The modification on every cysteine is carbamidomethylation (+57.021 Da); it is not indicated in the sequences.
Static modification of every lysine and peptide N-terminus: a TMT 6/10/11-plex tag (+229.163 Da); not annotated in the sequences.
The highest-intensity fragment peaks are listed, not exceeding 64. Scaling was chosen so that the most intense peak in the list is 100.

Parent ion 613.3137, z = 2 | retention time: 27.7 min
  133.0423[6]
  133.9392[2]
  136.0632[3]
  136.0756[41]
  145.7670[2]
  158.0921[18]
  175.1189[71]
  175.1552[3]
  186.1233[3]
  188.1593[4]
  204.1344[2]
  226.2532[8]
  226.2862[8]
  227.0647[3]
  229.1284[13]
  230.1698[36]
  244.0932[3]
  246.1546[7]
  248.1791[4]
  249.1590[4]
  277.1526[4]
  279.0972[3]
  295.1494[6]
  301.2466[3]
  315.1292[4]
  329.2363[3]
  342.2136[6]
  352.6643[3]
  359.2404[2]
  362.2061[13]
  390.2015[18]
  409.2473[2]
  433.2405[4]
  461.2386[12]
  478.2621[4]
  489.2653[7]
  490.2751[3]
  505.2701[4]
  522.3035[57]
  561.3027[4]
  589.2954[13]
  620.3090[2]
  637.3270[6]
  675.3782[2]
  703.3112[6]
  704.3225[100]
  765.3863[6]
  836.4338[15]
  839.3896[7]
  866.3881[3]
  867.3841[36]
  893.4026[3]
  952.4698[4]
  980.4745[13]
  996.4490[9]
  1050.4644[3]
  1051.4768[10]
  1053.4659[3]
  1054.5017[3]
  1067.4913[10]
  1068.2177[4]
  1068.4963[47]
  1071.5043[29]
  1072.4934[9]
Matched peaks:
y1: 175.1189
y2: 246.1546
y3: 359.2404
y4: 522.3035
y5: 637.3270
y6: 765.3863
y7: 836.4338
b1: 390.2015
b2: 461.2386
b3: 589.2954
b4: 704.3225
b5: 867.3841
b6: 980.4745
y1-NH3: 158.0921
y2-NH3: 229.1284
y3-NH3: 342.2136
y4-NH3: 505.2701
y5-NH3: 620.3090
a1: 362.2061
a2: 433.2405
a3: 561.3027
a5: 839.3896
a6: 952.4698
internal QD: 244.0932
internal YL-CO: 249.1590
internal YL: 277.1526
internal DY: 279.0972
internal AQD: 315.1292
Imm-C(cam): 133.0423
Imm-Y: 136.0756
cleaved tag: 230.1698
Likeliest peptide: CAQDYLAR
Match confidence: confident
Other candidates: none close
PTMs: only the fixed ones | Elemental formula: C49[13C]4H85N14[15N]O16S | Precursor mass error: +0.4 ppm | Intensity explained: 71% | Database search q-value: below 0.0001 | Source protein: Transforming acidic coiled-coil-containing protein 1 (TACC1, O75410) | Position in protein: 715-722 | Neutral mass: 1224.613 Da | Order taken from the database: none

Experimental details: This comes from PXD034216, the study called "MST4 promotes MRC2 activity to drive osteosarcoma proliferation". The sample was obtained from Homo sapiens. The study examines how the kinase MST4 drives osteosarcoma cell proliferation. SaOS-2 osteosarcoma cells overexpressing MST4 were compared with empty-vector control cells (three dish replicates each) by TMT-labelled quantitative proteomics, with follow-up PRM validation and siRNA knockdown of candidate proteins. Sample details: strain: SaOS-2; material: osteosarcoma cells; tmt mix: MST4 overexpression and empty vector control, three replicates each. enzyme=trypsin. Fragmentation was carried out by HCD, with Orbitrap Fusion as the instrument.